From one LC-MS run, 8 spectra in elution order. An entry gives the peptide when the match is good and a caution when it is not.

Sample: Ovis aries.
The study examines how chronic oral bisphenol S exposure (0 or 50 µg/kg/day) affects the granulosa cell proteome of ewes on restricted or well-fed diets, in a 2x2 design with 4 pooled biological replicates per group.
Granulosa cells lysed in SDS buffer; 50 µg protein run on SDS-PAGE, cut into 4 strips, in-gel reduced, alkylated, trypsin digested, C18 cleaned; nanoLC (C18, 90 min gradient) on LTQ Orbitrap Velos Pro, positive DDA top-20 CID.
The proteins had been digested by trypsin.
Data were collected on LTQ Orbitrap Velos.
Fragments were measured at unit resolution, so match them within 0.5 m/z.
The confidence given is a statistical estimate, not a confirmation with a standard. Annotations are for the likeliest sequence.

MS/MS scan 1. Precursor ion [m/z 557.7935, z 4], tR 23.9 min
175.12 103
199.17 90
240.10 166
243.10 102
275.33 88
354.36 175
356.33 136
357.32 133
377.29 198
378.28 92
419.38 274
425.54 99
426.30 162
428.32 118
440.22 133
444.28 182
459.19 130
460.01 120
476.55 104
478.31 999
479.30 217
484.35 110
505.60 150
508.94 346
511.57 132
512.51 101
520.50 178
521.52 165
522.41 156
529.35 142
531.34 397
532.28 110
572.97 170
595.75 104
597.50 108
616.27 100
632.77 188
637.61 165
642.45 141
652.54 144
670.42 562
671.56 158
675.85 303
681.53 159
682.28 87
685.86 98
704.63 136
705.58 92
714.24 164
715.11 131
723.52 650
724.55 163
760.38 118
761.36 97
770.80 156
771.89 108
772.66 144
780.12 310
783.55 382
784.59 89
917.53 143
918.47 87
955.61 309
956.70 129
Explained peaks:
ion	m/z
y1 +R	175.12
y3 +TT	377.29
y4 +T	478.31
y5^2 +A	275.33
y9	917.53
y10^2 +V	508.94
y11^2 +K	572.97
y12^2 +E	637.61
y14^2 +GN[Deamidated]	723.52
y15^2 +I	780.12
b4	444.28
b6 +LL	670.42
b7 +I	783.55
b9 +GN[Deamidated]	955.61
y5-18	531.34
b4-18	426.30
a5	529.35
a6	642.45
y4+i	479.30
y5-18+i	532.28
b6+i	671.56
b7+i	784.59
y9+i	918.47
b9+i	956.70
Best candidate: GEKELLIGN[Deamidated]EKVSSGHATTTR
Estimated confidence: strong
Modified residues: deamidation on N9 | Cleavages seen: 11 of 20 | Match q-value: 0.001

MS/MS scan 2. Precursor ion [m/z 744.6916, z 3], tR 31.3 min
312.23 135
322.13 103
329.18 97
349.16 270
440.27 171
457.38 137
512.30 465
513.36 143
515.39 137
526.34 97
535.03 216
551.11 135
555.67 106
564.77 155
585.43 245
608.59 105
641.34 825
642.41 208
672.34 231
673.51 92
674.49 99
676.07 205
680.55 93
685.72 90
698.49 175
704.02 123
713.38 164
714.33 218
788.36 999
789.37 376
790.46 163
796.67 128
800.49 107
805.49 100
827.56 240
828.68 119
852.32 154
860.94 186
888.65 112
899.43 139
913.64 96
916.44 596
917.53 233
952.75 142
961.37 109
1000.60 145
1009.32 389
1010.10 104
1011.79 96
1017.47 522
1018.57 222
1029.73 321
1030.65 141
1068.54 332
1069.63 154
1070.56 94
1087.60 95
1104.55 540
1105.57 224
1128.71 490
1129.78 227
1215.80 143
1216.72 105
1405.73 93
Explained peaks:
ion	m/z
y2 +C[Propionamide]R	349.16
y3 +Y	512.30
y4 +E	641.34
y5 +M[Oxidation]	788.36
y6 +Q	916.44
y7 +T	1017.47
y8 +S	1104.55
y11 +SDV	1405.73
y14^2 +KLE	888.65
y15^2 +Q	952.75
y16^2 +I	1009.32
b3 +SKI	329.18
b4 +Q	457.38
b5 +K	585.43
b6 +L	698.49
b7 +E	827.56
b9^2 +SD	515.39
b10 +V	1128.71
b10^2	564.77
b11 +S	1215.80
b11^2	608.59
b14^2 +TQM[Oxidation]	796.67
b15^2 +E	860.94
b17^2 +YC[Propionamide]	1029.73
y6-17	899.43
b3-17	312.23
b4-17	440.27
b6-18	680.55
y3+i	513.36
y4+i	642.41
y5+i	789.37
b7+i	828.68
y6+i	917.53
y7+i	1018.57
y8+i	1105.57
b10+i	1129.78
b11+i	1216.72
Best candidate: SKIQKLESDVSTQM[Oxidation]EYC[Propionamide]R
Estimated confidence: moderate

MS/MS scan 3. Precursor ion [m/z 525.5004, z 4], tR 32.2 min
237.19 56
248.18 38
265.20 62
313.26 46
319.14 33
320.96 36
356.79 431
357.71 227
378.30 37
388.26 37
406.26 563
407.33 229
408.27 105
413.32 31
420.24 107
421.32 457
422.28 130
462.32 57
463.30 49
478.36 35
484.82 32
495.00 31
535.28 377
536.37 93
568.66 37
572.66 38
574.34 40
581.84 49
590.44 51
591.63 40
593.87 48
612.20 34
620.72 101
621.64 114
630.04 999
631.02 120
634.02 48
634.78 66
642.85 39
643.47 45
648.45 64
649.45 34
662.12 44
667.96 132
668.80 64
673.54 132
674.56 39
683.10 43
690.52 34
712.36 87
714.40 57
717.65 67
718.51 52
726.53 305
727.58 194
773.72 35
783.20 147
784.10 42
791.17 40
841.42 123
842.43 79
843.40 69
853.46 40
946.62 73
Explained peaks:
ion	m/z
y2 +TK	248.18
y4 +SA	406.26
y5 +E	535.28
y6 +I	648.45
y9 +PSN	946.62
y12^2 +PSK	630.04
y12^3	420.24
b4	478.36
b6 +PD[Cation:Na]	712.36
b6^2	356.79
b7 +E	841.42
b7^2	421.32
b13^2	726.53
b14^2 +I	783.20
y5+i	536.37
y6+i	649.45
b7+i	842.43
Best candidate: ISYNPDEPSKPSNIESATK with a sodium ion in place of a proton (+21.982 Da); the site is not settled
Estimated confidence: strong

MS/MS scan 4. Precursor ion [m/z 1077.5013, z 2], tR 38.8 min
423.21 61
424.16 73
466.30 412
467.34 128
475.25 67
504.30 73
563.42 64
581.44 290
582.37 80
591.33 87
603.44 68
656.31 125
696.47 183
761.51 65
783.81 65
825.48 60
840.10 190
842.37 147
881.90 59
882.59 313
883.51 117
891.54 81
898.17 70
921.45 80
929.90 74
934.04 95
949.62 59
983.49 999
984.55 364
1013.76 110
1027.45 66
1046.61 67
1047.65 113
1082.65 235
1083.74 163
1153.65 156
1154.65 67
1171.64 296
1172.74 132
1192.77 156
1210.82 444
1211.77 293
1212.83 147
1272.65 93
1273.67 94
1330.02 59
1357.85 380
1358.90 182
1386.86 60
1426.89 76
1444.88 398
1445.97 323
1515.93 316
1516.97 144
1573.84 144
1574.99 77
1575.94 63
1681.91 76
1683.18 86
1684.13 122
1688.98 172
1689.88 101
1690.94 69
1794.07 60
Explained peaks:
ion	m/z
y3 +KYR	466.30
y4 +D	581.44
y5 +N[Deamidated]	696.47
y6 +E	825.48
y7 +G	882.59
y8 +T	983.49
y9 +V	1082.65
y10 +K	1210.82
y11 +F	1357.85
y12 +S	1444.88
y13 +A	1515.93
y14^2 +Y	840.10
y15 +D	1794.07
y18^2 +STA	1027.45
b11	1171.64
b12 +T	1272.65
b15 +GEN[Deamidated]	1573.84
b16 +D	1688.98
y4-18	563.42
y10-18	1192.77
y12-18	1426.89
b11-18	1153.65
y3+i	467.34
y4+i	582.37
y7+i	883.51
y8+i	984.55
y9+i	1083.74
b11+i	1172.74
y10+i	1211.77
y11+i	1358.90
y12+i	1445.97
y13+i	1516.97
b15+i	1574.99
b16+i	1689.88
Best candidate: TSTADYASFKVTGEN[Deamidated]DKYR
Estimated confidence: strong
Modified residues: deamidation on N15 | Cleavages seen: 14 of 18 | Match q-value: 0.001

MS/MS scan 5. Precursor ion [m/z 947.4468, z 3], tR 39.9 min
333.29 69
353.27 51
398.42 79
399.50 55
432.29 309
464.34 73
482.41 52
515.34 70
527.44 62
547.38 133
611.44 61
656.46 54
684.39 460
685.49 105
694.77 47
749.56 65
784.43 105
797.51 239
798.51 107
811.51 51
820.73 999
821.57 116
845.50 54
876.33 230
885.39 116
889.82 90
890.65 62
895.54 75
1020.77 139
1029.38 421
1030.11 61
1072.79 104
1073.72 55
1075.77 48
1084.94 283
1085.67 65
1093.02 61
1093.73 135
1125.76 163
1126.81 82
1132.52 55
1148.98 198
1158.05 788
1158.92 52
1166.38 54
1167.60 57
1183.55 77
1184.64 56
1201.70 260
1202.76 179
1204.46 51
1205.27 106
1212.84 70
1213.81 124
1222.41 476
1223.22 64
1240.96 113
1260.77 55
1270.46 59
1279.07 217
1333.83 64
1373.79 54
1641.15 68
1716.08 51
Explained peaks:
ion	m/z
y3 +TGR	333.29
y4 +V	432.29
y5 +D	547.38
y6 +H	684.39
y7 +I	797.51
y10 +TVK	1125.76
y14^2	820.73
y15^2 +E	885.39
y17^2 +C[Carbamidomethyl]Q	1029.38
y18^2 +Q	1093.02
y20^2 +EE	1222.41
y21^2 +L	1279.07
y22^3 +Q	895.54
b4	398.42
b5 +E	527.44
b6 +E	656.46
b7 +Q	784.43
b10 +C[Carbamidomethyl]QE	1201.70
b20^2	1205.27
y14-18^2	811.51
b10-18	1183.55
b23^3 or y22-18^3	889.82
y6+i	685.49
y7+i	798.51
y10+i	1126.81
b10+i	1202.76
Best candidate: VGQLEEQC[Carbamidomethyl]QEPC[Propionamide]QDTVKIHDVTGR
Estimated confidence: moderate

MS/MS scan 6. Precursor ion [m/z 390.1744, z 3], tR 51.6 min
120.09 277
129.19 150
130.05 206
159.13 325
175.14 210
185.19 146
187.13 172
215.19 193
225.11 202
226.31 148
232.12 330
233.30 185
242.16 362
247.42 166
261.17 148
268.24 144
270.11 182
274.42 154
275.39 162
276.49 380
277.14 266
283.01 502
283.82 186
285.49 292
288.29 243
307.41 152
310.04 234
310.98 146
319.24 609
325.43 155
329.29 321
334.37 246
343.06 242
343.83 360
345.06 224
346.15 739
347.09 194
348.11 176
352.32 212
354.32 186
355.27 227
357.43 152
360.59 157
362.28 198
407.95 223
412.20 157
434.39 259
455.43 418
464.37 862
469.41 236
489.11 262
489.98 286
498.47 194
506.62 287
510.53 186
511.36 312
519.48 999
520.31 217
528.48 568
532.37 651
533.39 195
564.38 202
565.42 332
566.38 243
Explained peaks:
ion	m/z
y1 +R	175.14
y2 +G	232.12
y3 +N	346.15
y4 +W	532.37
y7^2 +LED[Cation:Ca]	464.37
y8^2 +Q	528.48
b2 +IQ	242.16
b3 +L	355.27
b5^2 +ED[Cation:Ca]	319.24
b6^2 +W	412.20
b7^2 +N	469.41
W immonium	159.13
y4+i	533.39
Best candidate: IQLEDWNGR with a calcium ion in place of two protons (+37.947 Da); the site is not settled
Estimated confidence: strong

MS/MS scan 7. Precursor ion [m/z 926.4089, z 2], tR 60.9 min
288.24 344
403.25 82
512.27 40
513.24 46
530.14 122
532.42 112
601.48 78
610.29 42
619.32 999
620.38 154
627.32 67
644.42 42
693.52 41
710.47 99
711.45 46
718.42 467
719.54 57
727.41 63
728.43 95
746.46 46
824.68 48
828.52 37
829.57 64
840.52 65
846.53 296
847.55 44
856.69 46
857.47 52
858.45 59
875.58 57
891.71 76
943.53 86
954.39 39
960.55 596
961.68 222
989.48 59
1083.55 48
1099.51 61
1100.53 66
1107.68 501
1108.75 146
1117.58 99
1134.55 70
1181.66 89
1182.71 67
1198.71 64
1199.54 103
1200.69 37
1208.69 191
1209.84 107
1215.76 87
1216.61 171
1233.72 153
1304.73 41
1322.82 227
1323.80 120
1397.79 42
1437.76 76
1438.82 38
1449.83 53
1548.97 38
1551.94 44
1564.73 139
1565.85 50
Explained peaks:
ion	m/z
y2 +LR	288.24
y3 +D	403.25
y4 +E	532.42
y5 +S	619.32
y6 +V	718.42
y7 +Q	846.53
y8 +N	960.55
y9 +F	1107.68
y10 +T	1208.69
y11 +N	1322.82
y12 +D	1437.76
y13 +N	1551.94
b5	530.14
b6 +N	644.42
b10	1134.55
b11 +V	1233.72
b13 +SE	1449.83
b14 +D	1564.73
y5-18	601.48
y7-18	828.52
y7-17	829.57
y8-17	943.53
y11-18	1304.73
y12-18^2	710.47
b5-18	512.27
b5-17	513.24
b6-17	627.32
b7-18	727.41
b7-17	728.43
b8-17	875.58
b9-17	989.48
b10-17	1117.58
b11-18	1215.76
b11-17	1216.61
y5+i	620.38
y7+i	847.55
y8+i	961.68
y9+i	1108.75
y10+i	1209.84
y11+i	1323.80
y12+i	1438.82
b14+i	1565.85
Best candidate: AN[Deamidated]NNDNTFNQVSEDLR
Estimated confidence: weak
Not ruled out: ANN[Deamidated]NDNTFNQVSEDLR - weak; ANNN[Deamidated]DNTFNQVSEDLR - very weak

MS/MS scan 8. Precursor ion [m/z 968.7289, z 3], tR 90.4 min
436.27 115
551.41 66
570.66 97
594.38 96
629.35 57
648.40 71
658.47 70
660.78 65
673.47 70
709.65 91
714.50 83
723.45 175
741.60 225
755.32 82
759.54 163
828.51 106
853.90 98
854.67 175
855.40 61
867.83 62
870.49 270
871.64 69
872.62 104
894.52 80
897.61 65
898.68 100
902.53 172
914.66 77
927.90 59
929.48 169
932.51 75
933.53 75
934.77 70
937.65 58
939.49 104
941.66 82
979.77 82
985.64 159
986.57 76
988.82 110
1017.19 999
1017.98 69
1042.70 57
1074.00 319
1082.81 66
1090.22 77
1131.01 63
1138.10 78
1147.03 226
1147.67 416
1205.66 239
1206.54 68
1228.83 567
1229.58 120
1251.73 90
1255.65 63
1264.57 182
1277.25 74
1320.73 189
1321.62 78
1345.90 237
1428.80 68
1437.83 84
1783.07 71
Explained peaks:
ion	m/z
y4	436.27
y5 +D	551.41
y7 +GD	723.45
y8 +F	870.49
y9 +D	985.64
y11 +GY	1205.66
y12 +D	1320.73
y17^2	902.53
y19^2 +GD	988.82
y20^2 +G	1017.19
y22^2 +FI	1147.03
y23^2 +Y	1228.83
y25^2 +YA	1345.90
b6	759.54
b7 +I	872.62
b8 +G	929.48
b14	1437.83
y6-18	648.40
y19-18^2	979.77
y22-18^2	1138.10
b5-18	594.38
b6-18	741.60
b7-18	854.67
b20-18^2	1082.81
y8+i	871.64
y11+i	1206.54
y12+i	1321.62
Best candidate: LTYAYFIGGDAGDAFDGYDFGDDSSDK plus a sodium ion in place of a proton (+21.982 Da), site not determined
Estimated confidence: strong